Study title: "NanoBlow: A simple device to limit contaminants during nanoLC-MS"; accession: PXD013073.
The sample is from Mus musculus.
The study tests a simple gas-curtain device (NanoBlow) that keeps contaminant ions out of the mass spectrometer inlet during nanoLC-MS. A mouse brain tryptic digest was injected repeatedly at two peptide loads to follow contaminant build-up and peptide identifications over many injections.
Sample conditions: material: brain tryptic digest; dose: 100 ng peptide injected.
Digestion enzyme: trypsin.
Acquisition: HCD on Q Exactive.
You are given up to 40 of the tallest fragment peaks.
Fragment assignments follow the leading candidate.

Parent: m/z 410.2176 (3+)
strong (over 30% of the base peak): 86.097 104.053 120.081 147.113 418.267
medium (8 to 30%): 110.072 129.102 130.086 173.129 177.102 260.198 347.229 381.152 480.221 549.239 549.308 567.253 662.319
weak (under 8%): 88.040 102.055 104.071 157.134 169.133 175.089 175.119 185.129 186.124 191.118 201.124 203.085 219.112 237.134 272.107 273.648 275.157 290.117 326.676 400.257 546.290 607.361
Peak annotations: 147.11: y_1 +K, 260.20: y_2 +L, 347.23: y_3 +S, 418.27: y_4 +A, 549.31: y_5 +M, 275.16: y_5++, 381.15: b_3 +DQH, 480.22: b_4 +V, 567.25: b_5 +S, 129.10: y_1-H2O, 130.09: y_1-NH3, 400.26: y_4-H2O, 201.12: y_4-NH3++, 549.24: b_5-H2O, 88.04: a_1, 175.09: internal-MA-CO, 203.09: internal-MA, 237.13: internal-HV, 272.11: internal-MAS-H2O, 290.12: internal-MAS, 86.10: immonium L/I, 104.05: immonium M, 110.07: immonium H
Proposed peptides:
  DQHVSIMASLK (99%)
Modified residues: none | Monoisotopic mass: 1227.6282 Da | Share of listed intensity explained: 73% | Bonds covered: 8 of 10 | Species: Mus musculus | Measured neutral mass: 1227.631 Da | Order taken from the database: D1-H3